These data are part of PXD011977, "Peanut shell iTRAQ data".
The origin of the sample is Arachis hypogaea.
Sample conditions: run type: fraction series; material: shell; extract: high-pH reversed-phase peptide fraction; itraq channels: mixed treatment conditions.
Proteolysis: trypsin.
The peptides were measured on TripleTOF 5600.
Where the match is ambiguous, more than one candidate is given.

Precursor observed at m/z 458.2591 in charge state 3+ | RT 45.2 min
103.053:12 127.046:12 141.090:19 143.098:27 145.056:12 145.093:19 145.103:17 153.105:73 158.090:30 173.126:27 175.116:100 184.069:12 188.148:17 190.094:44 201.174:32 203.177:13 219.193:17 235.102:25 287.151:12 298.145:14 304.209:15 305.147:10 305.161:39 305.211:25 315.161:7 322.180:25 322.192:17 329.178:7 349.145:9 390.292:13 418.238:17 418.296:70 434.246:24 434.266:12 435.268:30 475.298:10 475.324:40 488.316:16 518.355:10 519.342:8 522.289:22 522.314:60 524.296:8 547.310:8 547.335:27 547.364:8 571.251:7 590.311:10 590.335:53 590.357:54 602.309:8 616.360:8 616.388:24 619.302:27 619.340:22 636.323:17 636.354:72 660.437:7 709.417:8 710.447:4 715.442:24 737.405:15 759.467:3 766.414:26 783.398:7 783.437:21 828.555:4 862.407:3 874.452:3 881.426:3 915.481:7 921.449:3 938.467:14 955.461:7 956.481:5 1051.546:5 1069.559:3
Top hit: [+304.2054]-LGDFNSLFR [0.99]
Mods: an iTRAQ 8-plex tag on the N-terminus | Calculated mass: 1371.7454 Da | Matched intensity: 38% | Backbone bonds with an ion: 8 of 8
Peak labels:
* 175.116 = y1
* 636.354 = y5
* 418.296 = b1
* 522.314 = y4
* 590.335 = b3
* 475.324 = b2
* 305.161 = y2-NH3
* 158.090 = y1-NH3
* 435.268 = y3
* 305.211 = whole tag
* 322.192 = y2
* 418.238 = y3-NH3
* 737.405 = b4
* 709.417 = a4
* 955.461 = y8
* 881.426 = y7-NH3
* 921.449 = b6-NH3